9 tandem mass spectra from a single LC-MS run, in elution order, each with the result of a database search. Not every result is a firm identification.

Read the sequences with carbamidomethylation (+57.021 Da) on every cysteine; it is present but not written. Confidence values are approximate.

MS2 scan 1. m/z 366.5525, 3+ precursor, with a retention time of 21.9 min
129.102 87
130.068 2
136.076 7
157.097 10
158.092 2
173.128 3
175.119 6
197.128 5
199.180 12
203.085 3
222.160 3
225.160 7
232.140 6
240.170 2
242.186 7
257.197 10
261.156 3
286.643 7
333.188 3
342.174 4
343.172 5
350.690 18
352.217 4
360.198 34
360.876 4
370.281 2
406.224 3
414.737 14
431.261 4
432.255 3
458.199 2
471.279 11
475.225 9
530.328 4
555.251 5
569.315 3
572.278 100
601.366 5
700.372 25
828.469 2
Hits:
* (carb)-LLKKPDQGR, very high, 99%
Cleavages seen: 8 of 8 | Order not fixed by the main ion series: none
Peak identities: [(175.119, "y1 +R"), (232.140, "y2 +G"), (360.198, "y3 +Q"), (475.225, "y4 +D"), (572.278, "y5 +P"), (286.643, "y5++"), (700.372, "y6 +K"), (350.690, "y6++"), (828.469, "y7 +K"), (414.737, "y7++"), (471.279, "y8++ +L"), (157.097, "b1 +(carb)-L"), (158.092, "y1-NH3"), (343.172, "y3-NH3"), (458.199, "y4-NH3"), (555.251, "y5-NH3"), (342.174, "y6-NH3++"), (406.224, "y7-NH3++"), (129.102, "a1"), (242.186, "a2"), (370.281, "a3"), (360.876, "p-NH3+++"), (257.197, "int(KK)")]

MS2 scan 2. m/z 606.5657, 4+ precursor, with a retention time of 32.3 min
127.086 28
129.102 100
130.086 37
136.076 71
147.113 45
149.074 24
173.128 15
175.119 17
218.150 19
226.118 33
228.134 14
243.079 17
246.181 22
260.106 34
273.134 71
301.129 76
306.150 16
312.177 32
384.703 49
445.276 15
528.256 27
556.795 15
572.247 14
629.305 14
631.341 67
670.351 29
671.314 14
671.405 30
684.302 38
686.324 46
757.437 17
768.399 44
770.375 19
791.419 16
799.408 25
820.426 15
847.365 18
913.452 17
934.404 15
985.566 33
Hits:
* HYGGLTGLNK(carb)AETAAKHGEAQVK, low, 50%
* HYGGLTGLNKAETAAK(carb)HGEAQVK, low, 45%
These differ only in where the modification sits.
Peak identities (first sequence): [(147.113, "y1 +K"), (246.181, "y2 +V"), (445.276, "y4 +AQ"), (631.341, "y6 +GE"), (768.399, "y7 +H"), (384.703, "y7++"), (670.351, "y13++"), (301.129, "b2 +HY"), (528.256, "b5 +GGL"), (629.305, "b6 +T"), (686.324, "b7 +G"), (799.408, "b8 +L"), (913.452, "b9 +N"), (129.102, "y1-H2O"), (130.086, "y1-NH3"), (306.150, "b6-H2O++"), (273.134, "a2"), (228.134, "int(LN)"), (136.076, "imm Y")]

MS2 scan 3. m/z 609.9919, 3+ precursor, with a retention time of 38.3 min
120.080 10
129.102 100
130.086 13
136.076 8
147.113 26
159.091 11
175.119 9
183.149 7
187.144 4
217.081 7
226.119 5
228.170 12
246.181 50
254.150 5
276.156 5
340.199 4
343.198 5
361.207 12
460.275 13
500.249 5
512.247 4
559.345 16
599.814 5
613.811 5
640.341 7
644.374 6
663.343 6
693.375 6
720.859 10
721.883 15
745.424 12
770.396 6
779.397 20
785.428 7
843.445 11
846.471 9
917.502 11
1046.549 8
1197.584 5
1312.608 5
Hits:
* (carb)-VKDGPGGKEATWVVDVK, very high, 99%
Cleavages seen: 13 of 16 | Order not fixed by the main ion series: P5-K8
Peak identities: [(147.113, "y1 +K"), (246.181, "y2 +V"), (361.207, "y3 +D"), (460.275, "y4 +V"), (559.345, "y5 +V"), (745.424, "y6 +W"), (846.471, "y7 +T"), (917.502, "y8 +A"), (1046.549, "y9 +E"), (693.375, "y13++"), (721.883, "y14++ +G"), (779.397, "y15++ +D"), (843.445, "y16++ +K"), (129.102, "y1-H2O"), (130.086, "y1-NH3"), (228.170, "y2-H2O"), (343.198, "y3-H2O"), (770.396, "y15-H2O++"), (254.150, "b2-NH3"), (340.199, "int(PGGK)"), (500.249, "int(WVVD)"), (159.091, "imm W")]

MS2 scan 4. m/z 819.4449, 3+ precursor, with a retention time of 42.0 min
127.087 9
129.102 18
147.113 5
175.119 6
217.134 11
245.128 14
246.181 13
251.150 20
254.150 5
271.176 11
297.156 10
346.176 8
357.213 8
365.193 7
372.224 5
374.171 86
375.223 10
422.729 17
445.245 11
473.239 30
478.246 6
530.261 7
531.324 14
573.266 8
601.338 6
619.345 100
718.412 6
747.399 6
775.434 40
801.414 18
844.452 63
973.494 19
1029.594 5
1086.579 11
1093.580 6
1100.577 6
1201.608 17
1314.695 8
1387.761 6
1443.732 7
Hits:
* (carb)-VKTLTGKEIEIDIEPTDKVER, very high, 99%
Cleavages seen: 11 of 20 | Order not fixed by the main ion series: V1-K2, L4-I9, T16-D17, K18-E20
Peak identities: [(175.119, "y1 +R"), (531.324, "y4 +KVE"), (747.399, "y6 +TD"), (844.452, "y7 +P"), (422.729, "y7++"), (973.494, "y8 +E"), (1086.579, "y9 +I"), (1201.608, "y10 +D"), (1314.695, "y11 +I"), (1443.732, "y12 +E"), (1093.580, "y19++"), (271.176, "b2 +(carb)-VK"), (372.224, "b3 +T"), (478.246, "y8-H2O++"), (254.150, "b2-NH3"), (127.087, "b2-H2O++"), (357.213, "int(KVE)")]

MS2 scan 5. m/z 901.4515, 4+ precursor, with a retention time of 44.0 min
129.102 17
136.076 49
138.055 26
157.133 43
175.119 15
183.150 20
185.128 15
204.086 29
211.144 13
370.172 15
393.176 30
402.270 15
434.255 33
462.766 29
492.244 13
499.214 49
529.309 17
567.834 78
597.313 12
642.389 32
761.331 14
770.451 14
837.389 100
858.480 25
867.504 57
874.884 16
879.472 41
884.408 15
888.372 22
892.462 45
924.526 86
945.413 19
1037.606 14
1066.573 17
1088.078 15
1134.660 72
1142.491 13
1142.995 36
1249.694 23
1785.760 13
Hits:
* ALPGTNEPYESSSNKEIDASYVDPLGPQIERPK isolated at M+1, high, 85%
* anything else, very low, 15%
Cleavages seen: 9 of 32 | Order not fixed by the main ion series: A1-L2, P3-V22, E30-K33
Peak identities: [(529.309, "y4"), (642.389, "y5 +I"), (770.451, "y6 +Q"), (867.504, "y7 +P"), (434.255, "y7++"), (924.526, "y8 +G"), (462.766, "y8++"), (1037.606, "y9 +L"), (1134.660, "y10 +P"), (567.834, "y10++"), (1249.694, "y11 +D"), (185.128, "b2 +AL"), (129.102, "y1-H2O"), (1142.491, "b11-NH3"), (157.133, "a2"), (183.150, "int(LP-CO)"), (211.144, "int(LP)"), (370.172, "int(PGTN)"), (499.214, "int(PGTNE)"), (136.076, "imm Y")]

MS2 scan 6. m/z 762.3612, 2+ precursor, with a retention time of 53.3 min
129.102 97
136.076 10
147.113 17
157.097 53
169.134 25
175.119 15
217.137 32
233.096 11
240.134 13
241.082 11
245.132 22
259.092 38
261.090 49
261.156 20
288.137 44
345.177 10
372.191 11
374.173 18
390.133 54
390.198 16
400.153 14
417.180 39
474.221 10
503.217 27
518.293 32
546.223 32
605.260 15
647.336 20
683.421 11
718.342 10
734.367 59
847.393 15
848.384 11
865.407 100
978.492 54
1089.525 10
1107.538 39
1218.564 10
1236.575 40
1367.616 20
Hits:
* (carb)-LMEEIMSEKENK, very high, 99%
Cleavages seen: 11 of 11 | Order not fixed by the main ion series: none
Peak identities: [(147.113, "y1 +K"), (261.156, "y2 +N"), (390.198, "y3 +E"), (518.293, "y4 +K"), (647.336, "y5 +E"), (734.367, "y6 +S"), (865.407, "y7 +M"), (978.492, "y8 +I"), (1107.538, "y9 +E"), (1236.575, "y10 +E"), (1367.616, "y11 +M"), (157.097, "b1 +(carb)-L"), (288.137, "b2 +M"), (417.180, "b3 +E"), (546.223, "b4 +E"), (372.191, "y3-H2O"), (847.393, "y7-H2O"), (848.384, "y7-NH3"), (1089.525, "y9-H2O"), (1218.564, "y10-H2O"), (129.102, "a1"), (217.137, "int(IM-CO)"), (233.096, "int(ME-CO)"), (241.082, "int(EE-H2O)"), (245.132, "int(IM)"), (259.092, "int(EE)"), (261.090, "int(ME)"), (345.177, "int(SEK)"), (374.173, "int(EIM)"), (390.133, "int(MEE)"), (474.221, "int(SEKE)"), (503.217, "int(MEEI)")]

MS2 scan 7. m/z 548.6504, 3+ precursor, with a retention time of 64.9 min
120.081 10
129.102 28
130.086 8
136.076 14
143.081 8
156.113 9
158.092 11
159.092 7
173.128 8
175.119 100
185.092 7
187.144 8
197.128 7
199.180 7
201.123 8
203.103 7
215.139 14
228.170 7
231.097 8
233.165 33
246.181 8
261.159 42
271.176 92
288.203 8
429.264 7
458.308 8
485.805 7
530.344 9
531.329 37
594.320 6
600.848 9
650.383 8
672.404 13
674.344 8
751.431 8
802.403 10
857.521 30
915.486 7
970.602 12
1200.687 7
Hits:
* (carb)-VTTVTEIGKDVIGLR, very high, 99%
Cleavages seen: 9 of 14 | Order not fixed by the main ion series: T5-E6, G8-K9, D10-V11, I12-G13
Peak identities: [(175.119, "y1 +R"), (288.203, "y2 +L"), (458.308, "y4 +IG"), (672.404, "y6 +DV"), (857.521, "y8 +GK"), (429.264, "y8++"), (970.602, "y9 +I"), (485.805, "y9++"), (1200.687, "y11 +TE"), (600.848, "y11++"), (650.383, "y12++ +V"), (751.431, "y14++ +TT"), (143.081, "b1 +(carb)-V"), (158.092, "y1-NH3"), (271.176, "y2-NH3"), (173.128, "int(TV-CO)"), (185.092, "int(TT-H2O)"), (201.123, "int(TV)"), (203.103, "int(TT)"), (231.097, "int(TE)")]

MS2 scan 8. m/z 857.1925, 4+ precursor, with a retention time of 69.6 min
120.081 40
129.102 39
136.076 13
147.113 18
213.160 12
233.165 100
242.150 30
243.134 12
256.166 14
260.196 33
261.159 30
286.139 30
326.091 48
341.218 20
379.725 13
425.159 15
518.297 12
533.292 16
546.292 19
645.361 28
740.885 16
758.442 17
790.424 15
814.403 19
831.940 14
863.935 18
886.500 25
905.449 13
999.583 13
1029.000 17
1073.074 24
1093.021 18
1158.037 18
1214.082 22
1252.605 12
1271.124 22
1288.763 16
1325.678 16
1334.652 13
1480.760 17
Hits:
* FIEGVVLQLLEEDDVVM(ox)GVQYKDKETGDIK, very high, 99%
Cleavages seen: 15 of 29 | Order not fixed by the main ion series: F1-I2, E3-V5, L10-E11, E12-V15, G18-K22, K24-E25, T26-D28
Peak identities: [(147.113, "y1 +K"), (260.196, "y2 +I"), (533.292, "y5 +TGD"), (790.424, "y7 +KE"), (905.449, "y8 +D"), (1480.760, "y13"), (740.885, "y13++"), (814.403, "y14++ +M(ox)"), (863.935, "y15++ +V"), (1093.021, "y19++"), (1214.082, "y21++ +LE"), (1334.652, "y23++ +QL"), (261.159, "b2 +FI"), (546.292, "b5 +EGV"), (645.361, "b6 +V"), (758.442, "b7 +L"), (886.500, "b8 +Q"), (999.583, "b9 +L"), (129.102, "y1-H2O"), (831.940, "y15-CH4SO++"), (233.165, "a2"), (518.297, "a5"), (213.160, "int(VL)"), (242.150, "int(LQ)"), (243.134, "int(IE)"), (256.166, "int(GVV)"), (286.139, "int(EGV)"), (341.218, "int(VLQ)"), (120.081, "imm F"), (136.076, "imm Y")]

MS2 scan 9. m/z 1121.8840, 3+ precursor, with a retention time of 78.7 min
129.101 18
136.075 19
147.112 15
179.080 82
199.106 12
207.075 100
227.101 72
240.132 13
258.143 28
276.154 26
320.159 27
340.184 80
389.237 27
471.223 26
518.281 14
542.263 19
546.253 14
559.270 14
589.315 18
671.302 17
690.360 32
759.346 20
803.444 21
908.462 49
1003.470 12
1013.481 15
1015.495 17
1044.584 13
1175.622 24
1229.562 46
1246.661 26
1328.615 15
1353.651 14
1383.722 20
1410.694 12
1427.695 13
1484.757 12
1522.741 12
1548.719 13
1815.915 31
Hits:
* (carb)-YLPELMAEKDSLDPSFTHAMQLLTAEIEK, very high, 99%
Cleavages seen: 16 of 28 | Order not fixed by the main ion series: P3-E4, L5-D13, P14-F16, Q21-L22
Peak identities: [(147.112, "y1 +K"), (276.154, "y2 +E"), (389.237, "y3 +I"), (518.281, "y4 +E"), (589.315, "y5 +A"), (690.360, "y6 +T"), (803.444, "y7 +L"), (1044.584, "y9 +QL"), (1175.622, "y10 +M"), (1246.661, "y11 +A"), (1383.722, "y12 +H"), (1484.757, "y13 +T"), (1815.915, "y16 +PSF"), (908.462, "y16++"), (1522.741, "y27++"), (1015.495, "y27+++"), (207.075, "b1 +(carb)-Y"), (320.159, "b2 +L"), (546.253, "b4 +PE"), (1548.719, "b13"), (129.101, "y1-H2O"), (258.143, "y2-H2O"), (179.080, "a1"), (199.106, "int(PE-CO)"), (227.101, "int(PE)"), (340.184, "int(LPE)"), (471.223, "int(PELM)"), (542.263, "int(PELMA)"), (671.302, "int(PELMAE)"), (136.075, "imm Y")]

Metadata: Sample from Homo sapiens. The sample: clinical group: histologically normal; time: fetal; material: testis; extract: basic reversed-phase peptide fractionation; method: basic reversed-phase fractionation, LTQ Orbitrap Elite; fraction: 19. The protease used was trypsin. These are HCD spectra.